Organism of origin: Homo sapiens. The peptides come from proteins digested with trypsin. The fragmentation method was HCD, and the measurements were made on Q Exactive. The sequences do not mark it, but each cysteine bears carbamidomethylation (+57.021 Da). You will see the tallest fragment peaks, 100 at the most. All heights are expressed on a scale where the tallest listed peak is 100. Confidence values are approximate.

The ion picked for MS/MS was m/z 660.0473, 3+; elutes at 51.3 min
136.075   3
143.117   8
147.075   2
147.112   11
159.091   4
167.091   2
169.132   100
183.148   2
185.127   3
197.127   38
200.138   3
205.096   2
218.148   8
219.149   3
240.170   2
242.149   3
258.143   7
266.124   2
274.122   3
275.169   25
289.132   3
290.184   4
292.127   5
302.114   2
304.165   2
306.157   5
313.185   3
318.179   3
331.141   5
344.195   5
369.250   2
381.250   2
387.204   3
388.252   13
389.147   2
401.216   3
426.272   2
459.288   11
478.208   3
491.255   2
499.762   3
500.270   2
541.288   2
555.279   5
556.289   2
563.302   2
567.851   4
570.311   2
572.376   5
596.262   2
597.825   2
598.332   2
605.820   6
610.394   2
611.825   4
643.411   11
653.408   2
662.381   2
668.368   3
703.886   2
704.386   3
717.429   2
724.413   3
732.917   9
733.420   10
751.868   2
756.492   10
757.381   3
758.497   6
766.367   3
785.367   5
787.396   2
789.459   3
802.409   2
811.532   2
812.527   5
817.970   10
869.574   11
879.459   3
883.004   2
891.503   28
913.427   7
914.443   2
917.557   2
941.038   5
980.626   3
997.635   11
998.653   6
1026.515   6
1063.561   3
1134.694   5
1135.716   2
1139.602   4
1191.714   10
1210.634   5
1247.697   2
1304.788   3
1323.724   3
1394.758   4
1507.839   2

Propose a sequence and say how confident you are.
{"PVFGICLGHQLLALAIGAK": "99%"}

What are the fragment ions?
y1 147.112; y2 218.148; y3 275.169; y4 388.252; y5 459.288; y6 572.376; y7 643.411; y8 756.492; y9 869.574; y10 997.635; y11 1134.694; y11^2 567.851; y12 1191.714; y13 1304.788; y14^2 732.917; y15^2 789.459; y16^2 817.970; y17^2 891.503; y18^2 941.038; b2 197.127; b3 344.195; b4 401.216; b9^2 491.255; b10^2 555.279; b11^2 611.825; b12^2 668.368; b13^2 703.886; y2-18 200.138; y3-17 258.143; a2 169.132; int(LA) 185.127; int(FG) 205.096; int(QL) 242.149; int(HQ) 266.124; int(IC) 274.122; int(VFG) 304.165; int(AIGA) 313.185; int(FGI) 318.179; int(GIC) 331.141; int(LALA) 369.250; int(ICL) 387.204; int(QLLA) 426.272; int(FGIC) 478.208; b13^2+i 704.386; y14^2+i 733.420

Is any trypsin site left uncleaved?
Zero missed sites.

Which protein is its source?
Multifunctional protein CAD (CAD, P27708), residues 247 to 265.